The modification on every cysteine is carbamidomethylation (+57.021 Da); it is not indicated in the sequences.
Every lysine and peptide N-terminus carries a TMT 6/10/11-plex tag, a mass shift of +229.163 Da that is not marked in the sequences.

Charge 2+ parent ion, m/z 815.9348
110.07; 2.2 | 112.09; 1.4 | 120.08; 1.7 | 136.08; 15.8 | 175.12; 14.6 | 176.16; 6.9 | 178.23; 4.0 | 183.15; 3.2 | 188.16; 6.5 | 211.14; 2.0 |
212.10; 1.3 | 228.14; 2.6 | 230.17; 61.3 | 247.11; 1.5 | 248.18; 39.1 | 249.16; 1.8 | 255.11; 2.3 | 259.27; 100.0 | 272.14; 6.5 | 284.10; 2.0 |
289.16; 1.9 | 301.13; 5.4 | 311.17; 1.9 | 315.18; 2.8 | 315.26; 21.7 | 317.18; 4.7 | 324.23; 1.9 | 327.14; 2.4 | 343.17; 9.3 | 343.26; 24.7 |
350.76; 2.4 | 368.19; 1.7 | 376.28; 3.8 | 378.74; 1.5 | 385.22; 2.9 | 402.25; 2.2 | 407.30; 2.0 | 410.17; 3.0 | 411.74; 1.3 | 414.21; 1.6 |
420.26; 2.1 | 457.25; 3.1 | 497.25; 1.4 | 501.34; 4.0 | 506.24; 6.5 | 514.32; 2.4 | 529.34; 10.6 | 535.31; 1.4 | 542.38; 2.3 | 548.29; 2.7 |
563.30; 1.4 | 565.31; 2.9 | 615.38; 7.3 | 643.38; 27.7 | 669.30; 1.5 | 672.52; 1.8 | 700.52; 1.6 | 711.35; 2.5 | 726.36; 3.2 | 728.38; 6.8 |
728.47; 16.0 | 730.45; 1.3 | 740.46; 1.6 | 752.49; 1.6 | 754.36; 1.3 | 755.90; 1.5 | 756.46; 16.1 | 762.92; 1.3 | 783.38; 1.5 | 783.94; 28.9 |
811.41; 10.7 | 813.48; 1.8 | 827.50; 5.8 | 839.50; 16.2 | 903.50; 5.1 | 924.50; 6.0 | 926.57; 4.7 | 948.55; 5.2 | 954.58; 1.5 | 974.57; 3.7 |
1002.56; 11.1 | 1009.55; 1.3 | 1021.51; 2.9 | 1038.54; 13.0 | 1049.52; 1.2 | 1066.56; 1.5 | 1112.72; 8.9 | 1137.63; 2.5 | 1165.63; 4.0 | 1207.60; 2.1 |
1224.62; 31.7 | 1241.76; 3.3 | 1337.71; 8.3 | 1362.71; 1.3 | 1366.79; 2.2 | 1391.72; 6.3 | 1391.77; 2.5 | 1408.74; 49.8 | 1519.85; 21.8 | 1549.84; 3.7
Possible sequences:
1) IWNIM[Oxidation]YYLNR	very high
Modifications: oxidation on M5 | Molecular formula: C74[13C]4H116N17[15N]O18S | Monoisotopic mass: 1629.8540 Da | Error: +0.6 ppm | Explained intensity: 49% | Bond coverage: 9 of 9 | From protein: Putative cysteine ligase BshC (bshC, P55342) | Location: 505-514 | Observed mass: 1629.855 Da
Fragment ions:
112.09: imm R-NH3
136.08: imm Y
175.12: y(1)
230.17: intact tag
272.14: y(2)-NH3
289.16: y(2)
315.26: a(1)
343.26: b(1)
385.22: y(3)-NH3
402.25: y(3)
414.21: int(WNI)
501.34: a(2)
529.34: b(2)
548.29: y(4)-NH3
565.31: y(4)
615.38: a(3)
643.38: b(3)
711.35: y(5)-NH3
728.38: y(5)
728.47: a(4)
756.46: b(4)
783.94: prec-CH4SO++
811.41: y(6)-CH4SO
839.50: b(5)-CH4SO
903.50: b(5)
924.50: y(7)-CH4SO
1002.56: b(6)-CH4SO
1038.54: y(8)-CH4SO
1066.56: b(6)
1165.63: b(7)-CH4SO
1224.62: y(9)-CH4SO

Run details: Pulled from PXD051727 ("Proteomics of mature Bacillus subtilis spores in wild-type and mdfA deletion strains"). Source organism: Bacillus subtilis PY79. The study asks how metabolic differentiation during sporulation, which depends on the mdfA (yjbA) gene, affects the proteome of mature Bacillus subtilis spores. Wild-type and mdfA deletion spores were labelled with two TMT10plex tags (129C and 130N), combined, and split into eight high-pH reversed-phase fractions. The digest was prepared with trypsin. For these measurements the instrument was Orbitrap Fusion.